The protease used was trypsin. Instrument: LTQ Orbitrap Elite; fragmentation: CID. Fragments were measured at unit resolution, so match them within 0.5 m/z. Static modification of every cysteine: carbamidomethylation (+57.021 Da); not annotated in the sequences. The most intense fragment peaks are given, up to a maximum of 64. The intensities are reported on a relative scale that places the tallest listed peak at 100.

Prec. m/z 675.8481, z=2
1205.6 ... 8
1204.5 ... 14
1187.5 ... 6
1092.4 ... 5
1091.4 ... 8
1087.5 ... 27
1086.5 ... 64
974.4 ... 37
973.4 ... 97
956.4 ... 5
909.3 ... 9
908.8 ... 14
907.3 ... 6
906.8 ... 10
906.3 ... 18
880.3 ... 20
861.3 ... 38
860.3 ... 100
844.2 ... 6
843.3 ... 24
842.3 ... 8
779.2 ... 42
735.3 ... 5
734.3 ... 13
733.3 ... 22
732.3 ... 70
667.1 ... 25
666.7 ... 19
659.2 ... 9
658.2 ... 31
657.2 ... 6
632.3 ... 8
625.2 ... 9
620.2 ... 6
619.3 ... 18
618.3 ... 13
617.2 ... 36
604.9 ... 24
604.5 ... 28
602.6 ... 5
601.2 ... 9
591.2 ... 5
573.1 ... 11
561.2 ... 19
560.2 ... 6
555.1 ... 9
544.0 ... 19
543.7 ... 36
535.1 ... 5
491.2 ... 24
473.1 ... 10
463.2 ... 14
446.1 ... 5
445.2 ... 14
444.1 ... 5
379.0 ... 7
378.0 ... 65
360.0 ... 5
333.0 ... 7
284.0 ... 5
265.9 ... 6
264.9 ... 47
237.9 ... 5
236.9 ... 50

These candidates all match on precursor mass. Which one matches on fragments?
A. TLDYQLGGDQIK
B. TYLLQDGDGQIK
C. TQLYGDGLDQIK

Which one? B, TYLLQDGDGQIK. Compare the matched b and y ions: 6 for A, 17 for B and 5 for C.

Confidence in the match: 0.99
Explained peaks: 236.9 (a2); 264.9 (b2); 360.0 (b3-18); 378.0 (b3); 379.0 (b3 iso1); 445.2 (y4); 446.1 (y4 iso1); 463.2 (a4); 473.1 (b4-18); 491.2 (b4); 543.7 (y10(2+)); 560.2 (y5); 591.2 (a5); 601.2 (b5-18); 617.2 (y6); 618.3 (y6 iso1); 619.3 (b5); 620.2 (b5 iso1); 625.2 (y11(2+)); 666.7 (parent-18(2+)); 732.3 (y7); 733.3 (y7 iso1); 842.3 (y8-18); 843.3 (y8-17); 844.2 (y8-17 iso1); 860.3 (y8); 861.3 (y8 iso1); 906.3 (b8); 956.4 (y9-17); 973.4 (y9); 974.4 (y9 iso1); 1086.5 (y10); 1087.5 (y10 iso1); 1091.4 (b10); 1092.4 (b10 iso1); 1187.5 (b11-17); 1204.5 (b11); 1205.6 (b11 iso1)